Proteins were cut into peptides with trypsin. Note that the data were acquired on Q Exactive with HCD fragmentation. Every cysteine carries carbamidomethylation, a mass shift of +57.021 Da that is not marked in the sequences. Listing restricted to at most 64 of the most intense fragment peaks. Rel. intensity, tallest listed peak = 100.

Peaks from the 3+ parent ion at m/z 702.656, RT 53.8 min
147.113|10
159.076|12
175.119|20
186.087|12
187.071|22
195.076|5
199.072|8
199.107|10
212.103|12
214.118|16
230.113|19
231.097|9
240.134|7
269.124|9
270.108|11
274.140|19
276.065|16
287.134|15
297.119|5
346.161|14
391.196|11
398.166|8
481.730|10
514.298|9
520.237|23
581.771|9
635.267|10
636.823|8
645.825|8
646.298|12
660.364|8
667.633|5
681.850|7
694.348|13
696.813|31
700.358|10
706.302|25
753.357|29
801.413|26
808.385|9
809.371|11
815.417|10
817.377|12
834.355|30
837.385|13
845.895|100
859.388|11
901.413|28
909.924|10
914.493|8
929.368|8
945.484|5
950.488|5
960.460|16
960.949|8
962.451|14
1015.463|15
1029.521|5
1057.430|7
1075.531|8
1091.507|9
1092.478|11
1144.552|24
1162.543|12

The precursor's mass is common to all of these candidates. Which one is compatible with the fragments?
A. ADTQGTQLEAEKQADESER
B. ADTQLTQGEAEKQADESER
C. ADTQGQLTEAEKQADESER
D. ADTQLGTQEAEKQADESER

C, ADTQGQLTEAEKQADESER. Matched b and y ion counts: 18 for A, 17 for B, 20 for C and 17 for D.

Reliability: 99%
Matched peaks:
159.076 a2
175.119 y1
186.087 internal QG
187.071 b2
212.103 internal TQ-H2O
230.113 internal TQ
231.097 internal TE
270.108 b3-H2O
287.134 y2-NH3
391.196 y3
398.166 b4-H2O
481.730 y8^2+
520.237 y4
581.771 y10^2+
635.267 y5
646.298 y11^2+
696.813 y12^2+
706.302 y6
753.357 y13^2+
808.385 y14-H2O^2+
817.377 y14^2+
834.355 y7
837.385 y15-NH3^2+
845.895 y15^2+
901.413 y16-NH3^2+
909.924 y16^2+
960.460 y17^2+
962.451 y8
1015.463 b10
1091.507 y9
1162.543 y10